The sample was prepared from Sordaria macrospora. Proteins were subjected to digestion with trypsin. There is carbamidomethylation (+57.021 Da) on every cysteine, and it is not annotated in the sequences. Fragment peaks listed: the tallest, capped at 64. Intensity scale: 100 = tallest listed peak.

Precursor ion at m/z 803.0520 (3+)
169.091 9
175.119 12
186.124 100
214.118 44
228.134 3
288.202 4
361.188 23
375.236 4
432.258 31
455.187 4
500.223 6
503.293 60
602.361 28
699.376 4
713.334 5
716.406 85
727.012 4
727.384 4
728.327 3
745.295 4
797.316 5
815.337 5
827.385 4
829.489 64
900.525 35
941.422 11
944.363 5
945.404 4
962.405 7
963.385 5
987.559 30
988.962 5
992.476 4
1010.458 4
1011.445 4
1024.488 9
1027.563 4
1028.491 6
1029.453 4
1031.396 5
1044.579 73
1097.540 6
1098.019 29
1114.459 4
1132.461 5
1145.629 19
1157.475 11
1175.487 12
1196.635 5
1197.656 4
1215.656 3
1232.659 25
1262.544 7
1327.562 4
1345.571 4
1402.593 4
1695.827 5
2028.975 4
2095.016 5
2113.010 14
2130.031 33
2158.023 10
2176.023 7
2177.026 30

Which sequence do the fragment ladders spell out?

The uncharged mass of the precursor at m/z 803.0520 (3+) is 2406.134 Da.

y ions read from the C-terminal end; the starting point is water plus a proton (19.018):
y1 175.119: +156.101 = R
y2 288.202: +113.083 = L/I
y3 375.236: +87.034 = S
y4 432.258: +57.022 = G
y5 503.293: +71.035 = A
y6 602.361: +99.068 = V
y7 716.406: +114.045 = N
y8 829.489: +113.083 = L/I
y9 900.525: +71.036 = A
y10 987.559: +87.034 = S
y11 1044.579: +57.020 = G
y12 1145.629: +101.050 = T
y13 1232.659: +87.030 = S
From the last y ion to the intact peptide (MH+): 1174.48 = a gap, left open

b series, read from the N-terminus, starting from a proton (1.007):
b2 214.118: +213.111 = maybe G + R, or N + V; order not shown
b3 361.188: +147.070 = F
b(n) 713.334: +352.146 = a gap, left open
b(n) 827.385: +114.051 = a mass that would fit N, or G + G
b(n) 941.422: +114.037 = N
b(n) 1175.487: +234.065 = maybe M(+15.99) + S; order not shown

Combined: <gap 213.111>F<gap 352.146><gap 114.051>N<gap 234.065>STGSALNVAGSLR. These steps give only the mass of each gap. L stands for leucine or isoleucine, which have the same mass.

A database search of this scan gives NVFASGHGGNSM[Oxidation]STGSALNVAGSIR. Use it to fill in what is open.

The gap of 213.111 is NV, calculated 213.111.
The gap of 352.146 is ASGH, calculated 352.150.
The gap of 114.051 is GG, calculated 114.043.
The gap of 234.065 is SM[Oxidation], calculated 234.067.
Whole peptide: calculated 2406.135 Da, measured 2406.134.

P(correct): 99%
Peak labels: 186.12: a2, 716.41: y7, 1044.58: y11, 829.49: y8, 503.29: y5, 214.12: b2, 900.53: y9, 2130.03: y23-CH4SO, 432.26: y4, 987.56: y10, 602.36: y6, 1232.66: y13, 361.19: b3, 1145.63: y12, 1175.49: b12, 175.12: y1, 941.42: b10, 1157.48: b12-H2O, 2176.02: y23-H2O, 713.33: b7, 1027.56: y11-NH3, 288.20: y2, 375.24: y3, 827.39: b9, 1402.59: b15-H2O, 699.38: y7-NH3, 228.13: internal LN